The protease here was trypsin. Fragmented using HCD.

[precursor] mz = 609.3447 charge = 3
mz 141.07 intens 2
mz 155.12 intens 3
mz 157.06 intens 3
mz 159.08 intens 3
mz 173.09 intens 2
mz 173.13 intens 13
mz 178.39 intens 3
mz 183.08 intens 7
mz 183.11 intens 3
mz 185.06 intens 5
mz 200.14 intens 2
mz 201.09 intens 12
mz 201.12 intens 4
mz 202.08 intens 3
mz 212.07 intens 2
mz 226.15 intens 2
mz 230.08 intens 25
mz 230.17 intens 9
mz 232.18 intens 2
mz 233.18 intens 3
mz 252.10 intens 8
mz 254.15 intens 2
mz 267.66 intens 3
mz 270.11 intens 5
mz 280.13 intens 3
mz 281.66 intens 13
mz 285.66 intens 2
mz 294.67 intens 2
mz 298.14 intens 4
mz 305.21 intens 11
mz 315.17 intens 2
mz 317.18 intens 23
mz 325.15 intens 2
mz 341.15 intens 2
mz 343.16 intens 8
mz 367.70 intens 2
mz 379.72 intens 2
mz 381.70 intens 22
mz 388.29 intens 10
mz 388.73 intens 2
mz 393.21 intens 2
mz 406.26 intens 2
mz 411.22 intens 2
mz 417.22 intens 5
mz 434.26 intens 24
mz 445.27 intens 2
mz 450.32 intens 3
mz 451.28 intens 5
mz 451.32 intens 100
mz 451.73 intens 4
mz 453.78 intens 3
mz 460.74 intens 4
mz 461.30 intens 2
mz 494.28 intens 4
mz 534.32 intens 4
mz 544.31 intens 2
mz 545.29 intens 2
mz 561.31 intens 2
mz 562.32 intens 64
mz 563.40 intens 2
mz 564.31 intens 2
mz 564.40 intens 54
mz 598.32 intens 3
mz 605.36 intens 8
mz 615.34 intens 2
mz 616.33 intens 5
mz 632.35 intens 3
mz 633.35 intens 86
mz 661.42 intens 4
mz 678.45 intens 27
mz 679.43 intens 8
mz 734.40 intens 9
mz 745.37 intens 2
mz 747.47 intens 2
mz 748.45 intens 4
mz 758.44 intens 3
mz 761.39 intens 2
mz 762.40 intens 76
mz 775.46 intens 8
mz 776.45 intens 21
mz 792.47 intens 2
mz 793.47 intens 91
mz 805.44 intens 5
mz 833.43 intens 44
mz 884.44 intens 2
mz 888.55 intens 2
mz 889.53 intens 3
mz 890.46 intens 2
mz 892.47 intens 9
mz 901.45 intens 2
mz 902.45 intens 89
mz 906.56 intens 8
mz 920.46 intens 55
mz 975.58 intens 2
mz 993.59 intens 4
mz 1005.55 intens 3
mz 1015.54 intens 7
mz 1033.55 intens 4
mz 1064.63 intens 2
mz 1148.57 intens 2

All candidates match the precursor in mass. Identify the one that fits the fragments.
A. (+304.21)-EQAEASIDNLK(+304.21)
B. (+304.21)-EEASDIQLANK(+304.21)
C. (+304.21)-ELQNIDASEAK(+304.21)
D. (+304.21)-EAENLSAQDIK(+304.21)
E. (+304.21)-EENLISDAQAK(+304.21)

Candidate A.

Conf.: high, 99%
Assignments: 451.32 = y1; 793.47 = y4; 902.45 = b6-H2O; 633.35 = b3; 762.40 = b4; 562.32 = b2; 920.46 = b6; 564.40 = y2; 833.43 = b5; 678.45 = y3; 230.08 = DN internal; 434.26 = b1; 776.45 = y4-NH3; 173.13 = SI-CO internal; 201.09 = AE internal; 305.21 = whole tag; 892.47 = a6; 734.40 = a4; 343.16 = IDN internal; 605.36 = a3; 775.46 = y4-H2O; 906.56 = y5; 1015.54 = b7-H2O; 183.08 = AE-H2O internal; 805.44 = a5; 616.33 = b3-NH3; 661.42 = y3-NH3; 993.59 = y6; 534.32 = a2; 201.12 = SI internal; 1033.55 = b7; 202.08 = DN-CO internal; 183.11 = SI-H2O internal; 453.78 = y5^2; 889.53 = y5-NH3; 159.08 = AS internal; 1005.55 = a7; 615.34 = b3-H2O; 445.27 = y5-NH3^2; 141.07 = AS-H2O internal; 745.37 = b4-NH3; 406.26 = a1; 388.73 = y4-NH3^2; 888.55 = y5-H2O; 975.58 = y6-H2O; 173.09 = AE-CO internal; 1064.63 = y7; 1148.57 = b8; 544.31 = b2-H2O; 545.29 = b2-NH3